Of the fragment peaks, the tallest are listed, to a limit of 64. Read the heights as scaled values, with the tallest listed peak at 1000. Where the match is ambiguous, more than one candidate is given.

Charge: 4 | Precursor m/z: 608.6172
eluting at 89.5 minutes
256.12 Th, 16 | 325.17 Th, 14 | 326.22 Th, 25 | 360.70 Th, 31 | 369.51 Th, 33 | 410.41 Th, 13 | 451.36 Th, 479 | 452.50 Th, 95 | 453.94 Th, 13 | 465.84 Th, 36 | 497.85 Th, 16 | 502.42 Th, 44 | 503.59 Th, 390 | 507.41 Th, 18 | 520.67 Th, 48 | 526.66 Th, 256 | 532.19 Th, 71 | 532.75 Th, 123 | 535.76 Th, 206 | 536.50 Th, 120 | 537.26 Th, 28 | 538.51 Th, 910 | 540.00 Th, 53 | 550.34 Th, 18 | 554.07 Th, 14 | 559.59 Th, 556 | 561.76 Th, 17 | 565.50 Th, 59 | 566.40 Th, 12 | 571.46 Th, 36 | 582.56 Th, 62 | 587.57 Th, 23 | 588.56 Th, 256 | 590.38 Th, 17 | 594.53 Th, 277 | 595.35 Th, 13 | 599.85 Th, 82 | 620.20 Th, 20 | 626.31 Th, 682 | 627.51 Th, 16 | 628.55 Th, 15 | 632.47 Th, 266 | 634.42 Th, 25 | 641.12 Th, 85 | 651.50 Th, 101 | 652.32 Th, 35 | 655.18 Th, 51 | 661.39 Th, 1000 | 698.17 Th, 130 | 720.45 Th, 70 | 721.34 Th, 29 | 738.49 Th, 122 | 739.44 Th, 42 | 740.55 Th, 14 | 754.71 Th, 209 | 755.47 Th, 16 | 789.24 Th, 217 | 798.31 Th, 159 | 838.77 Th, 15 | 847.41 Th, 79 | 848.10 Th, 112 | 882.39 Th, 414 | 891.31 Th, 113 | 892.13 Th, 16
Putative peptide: (tmtpro)-MSDK(tmtpro)PLNLSVSLSK(tmtpro)
Assignment confidence: 0.99
Competing matches: none in contention
Molecular formula: C89[13C]21H190N20[15N]6O31S
Monoisotopic mass: 2430.4338 Da
Bond coverage: 9 of 13
Source protein: S-arrestin (Sag, P20443)
Protein positions: 199-212
Organism: Mus musculus
Measured neutral mass: 2430.440 Da
Specificity: one end was not made by the enzyme
Residues whose order the peaks leave open: M1-K4, P5-L6
Assigned peaks:
256.12 Th, 16 n/a | 325.17 Th, 14 n/a | 326.22 Th, 25 y3 2+ | 360.70 Th, 31 n/a | 369.51 Th, 33 n/a | 410.41 Th, 13 n/a | 451.36 Th, 479 y1 | 452.50 Th, 95 y1 M+1 | 453.94 Th, 13 n/a | 465.84 Th, 36 n/a | 497.85 Th, 16 n/a | 502.42 Th, 44 n/a | 503.59 Th, 390 n/a | 507.41 Th, 18 n/a | 520.67 Th, 48 n/a | 526.66 Th, 256 n/a | 532.19 Th, 71 n/a | 532.75 Th, 123 n/a | 535.76 Th, 206 b4 2+ | 536.50 Th, 120 n/a | 537.26 Th, 28 n/a | 538.51 Th, 910 y2 | 540.00 Th, 53 n/a | 550.34 Th, 18 n/a | 554.07 Th, 14 n/a | 559.59 Th, 556 n/a | 561.76 Th, 17 n/a | 565.50 Th, 59 n/a | 566.40 Th, 12 n/a | 571.46 Th, 36 n/a | 582.56 Th, 62 n/a | 587.57 Th, 23 n/a | 588.56 Th, 256 n/a | 590.38 Th, 17 n/a | 594.53 Th, 277 n/a | 595.35 Th, 13 n/a | 599.85 Th, 82 n/a | 620.20 Th, 20 n/a | 626.31 Th, 682 n/a | 627.51 Th, 16 n/a | 628.55 Th, 15 n/a | 632.47 Th, 266 n/a | 634.42 Th, 25 y3-NH3 | 641.12 Th, 85 b6 2+ | 651.50 Th, 101 y3 | 652.32 Th, 35 y3 M+1 | 655.18 Th, 51 n/a | 661.39 Th, 1000 n/a | 698.17 Th, 130 b7 2+ | 720.45 Th, 70 y4-H2O | 721.34 Th, 29 y4-H2O M+1 | 738.49 Th, 122 y4 | 739.44 Th, 42 y4 M+1 | 740.55 Th, 14 n/a | 754.71 Th, 209 b8 2+ | 755.47 Th, 16 n/a | 789.24 Th, 217 b9-H2O 2+ | 798.31 Th, 159 b9 2+ | 838.77 Th, 15 n/a | 847.41 Th, 79 n/a | 848.10 Th, 112 n/a | 882.39 Th, 414 n/a | 891.31 Th, 113 b11 2+ | 892.13 Th, 16 n/a

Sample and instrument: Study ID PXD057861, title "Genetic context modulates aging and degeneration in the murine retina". Sample source (organism): Mus musculus. Recorded for this sample: material: retina; mixed conditions: nine mouse strains at 4, 12 and 18 months, both sexes, plus pooled carrier channel. Proteolytic enzyme: trypsin. These are CID spectra acquired on Orbitrap Eclipse. Fragment tolerance: 0.5 m/z.